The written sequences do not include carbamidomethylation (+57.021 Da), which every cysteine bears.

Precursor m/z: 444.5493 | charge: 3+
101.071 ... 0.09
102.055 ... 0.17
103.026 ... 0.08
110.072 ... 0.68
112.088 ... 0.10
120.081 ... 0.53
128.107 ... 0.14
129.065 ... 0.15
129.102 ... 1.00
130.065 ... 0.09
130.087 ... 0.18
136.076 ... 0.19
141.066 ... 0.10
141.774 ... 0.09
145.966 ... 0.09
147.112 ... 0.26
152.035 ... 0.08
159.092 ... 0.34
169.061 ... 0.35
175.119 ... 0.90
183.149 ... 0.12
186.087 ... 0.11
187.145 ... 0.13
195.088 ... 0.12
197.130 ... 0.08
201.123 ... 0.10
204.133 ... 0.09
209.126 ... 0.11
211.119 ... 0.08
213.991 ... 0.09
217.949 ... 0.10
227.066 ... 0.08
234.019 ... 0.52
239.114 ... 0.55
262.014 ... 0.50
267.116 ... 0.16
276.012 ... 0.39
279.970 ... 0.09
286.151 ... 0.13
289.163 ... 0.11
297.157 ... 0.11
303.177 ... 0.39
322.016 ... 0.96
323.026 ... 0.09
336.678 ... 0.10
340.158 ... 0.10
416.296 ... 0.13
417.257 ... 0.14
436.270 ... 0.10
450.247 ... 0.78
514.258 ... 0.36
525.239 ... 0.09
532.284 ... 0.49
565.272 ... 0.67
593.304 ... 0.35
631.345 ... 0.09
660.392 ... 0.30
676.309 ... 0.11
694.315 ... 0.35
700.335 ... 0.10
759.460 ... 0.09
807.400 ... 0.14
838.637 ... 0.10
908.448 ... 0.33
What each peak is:
* 175.119 = y1 +R
* 303.177 = y2 +Q
* 450.247 = y3 +F
* 565.272 = y4 +D
* 694.315 = y5 +E
* 807.400 = y6 +L
* 908.448 = y7 +T
* 186.087 = b2 +GQ
* 525.239 = b5 +THT
* 286.151 = y2-17
* 676.309 = y5-18
* 169.061 = b2-17
* 340.158 = internal THT
* 101.071 = imm Q
* 102.055 = imm E
* 110.072 = imm H
* 112.088 = imm R-17
* 120.081 = imm F
Peptide call: GQTHTLEDFQR (secure)
Formula: C56H86N18O20; Precursor mass error: -0.4 ppm; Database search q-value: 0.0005; Source protein: 3-hydroxyacyl-CoA dehydrogenase type-2 (HSD17B10, Q99714); Precursor neutral mass: 1330.626 Da

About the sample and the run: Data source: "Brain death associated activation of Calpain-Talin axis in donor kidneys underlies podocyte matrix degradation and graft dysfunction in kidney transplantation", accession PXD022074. The sample originates from Homo sapiens. Sample conditions: run type: fraction series; material: kidney cortex biopsy, pooled; fraction: gel slice 19. Proteins were subjected to digestion with trypsin. Spectra were acquired on Q Exactive HF.